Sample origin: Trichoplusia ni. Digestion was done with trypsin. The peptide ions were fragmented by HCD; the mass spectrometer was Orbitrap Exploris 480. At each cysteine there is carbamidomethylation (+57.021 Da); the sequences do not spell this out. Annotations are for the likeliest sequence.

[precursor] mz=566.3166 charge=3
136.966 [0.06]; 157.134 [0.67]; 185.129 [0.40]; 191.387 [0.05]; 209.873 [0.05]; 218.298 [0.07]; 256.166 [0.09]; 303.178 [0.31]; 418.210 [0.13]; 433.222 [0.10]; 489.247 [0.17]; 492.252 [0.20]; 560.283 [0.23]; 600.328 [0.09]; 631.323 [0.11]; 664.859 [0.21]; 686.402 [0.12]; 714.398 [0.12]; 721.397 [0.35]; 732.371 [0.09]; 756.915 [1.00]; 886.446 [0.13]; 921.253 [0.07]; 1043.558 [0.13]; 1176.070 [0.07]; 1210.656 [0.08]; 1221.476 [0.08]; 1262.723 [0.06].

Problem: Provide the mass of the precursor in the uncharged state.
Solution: That works out to 1695.928 Da: (m/z − 1.00728) × 3.

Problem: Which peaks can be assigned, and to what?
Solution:
ion	m/z
y3	303.18
y4	418.21
y5	489.25
y6	560.28
y7	631.32
y8	732.37
y11	1043.56
y12 2+	600.33
y13 2+	664.86
y14 2+	721.40
y15 2+	756.92
b2	185.13
b3	256.17
b13-NH3	1262.72
a2	157.13

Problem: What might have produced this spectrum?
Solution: ALALERPLTTAAADAGR (prob. 99%)

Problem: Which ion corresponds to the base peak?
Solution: m/z 756.915 is assigned as y15 2+, that is, the last 15 residues (ALERPLTTAAADAGR), charge 2+.

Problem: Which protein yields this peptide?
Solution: LOW QUALITY PROTEIN: nuclear pore complex protein Nup205 (LOC113493667, A0A7E5VGK5), residues 842 to 858.